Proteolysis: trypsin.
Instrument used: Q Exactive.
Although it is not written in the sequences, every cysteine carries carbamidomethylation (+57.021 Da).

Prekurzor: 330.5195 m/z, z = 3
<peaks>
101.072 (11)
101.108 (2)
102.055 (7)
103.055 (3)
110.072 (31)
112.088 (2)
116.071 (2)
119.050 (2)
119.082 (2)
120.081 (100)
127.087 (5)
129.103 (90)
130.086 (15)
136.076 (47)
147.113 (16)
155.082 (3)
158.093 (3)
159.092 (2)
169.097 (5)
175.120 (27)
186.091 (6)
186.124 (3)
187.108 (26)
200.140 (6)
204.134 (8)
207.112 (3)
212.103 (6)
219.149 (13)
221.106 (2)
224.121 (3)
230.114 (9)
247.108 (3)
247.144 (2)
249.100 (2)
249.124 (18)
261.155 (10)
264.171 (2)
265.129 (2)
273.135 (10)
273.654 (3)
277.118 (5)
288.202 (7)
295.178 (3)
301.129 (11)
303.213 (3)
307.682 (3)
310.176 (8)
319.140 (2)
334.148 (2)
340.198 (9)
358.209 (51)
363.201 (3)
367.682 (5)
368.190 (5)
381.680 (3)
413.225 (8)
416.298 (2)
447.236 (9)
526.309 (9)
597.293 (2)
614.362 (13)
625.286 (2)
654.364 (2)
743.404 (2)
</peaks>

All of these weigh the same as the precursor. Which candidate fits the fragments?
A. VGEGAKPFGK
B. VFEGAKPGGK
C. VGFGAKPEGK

It's B: VFEGAKPGGK. Matched b and y ion counts: 2 for A, 8 for B and 2 for C.

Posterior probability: 99%
Identified fragments:
- immonium F, 120.08
- y1-H2O, 129.10
- y4, 358.21
- y2-NH3, 187.11
- y1, 147.11
- y1-NH3, 130.09
- a2, 219.15
- y7, 614.36
- y3, 261.16
- y4-H2O, 340.20
- y2, 204.13
- immonium E, 102.06
- internal-PGG, 212.10
- y7^2+, 307.68
- y2-H2O, 186.12
- y8-H2O^2+, 363.20
- immonium K, 101.11
- b2, 247.14
- y8, 743.40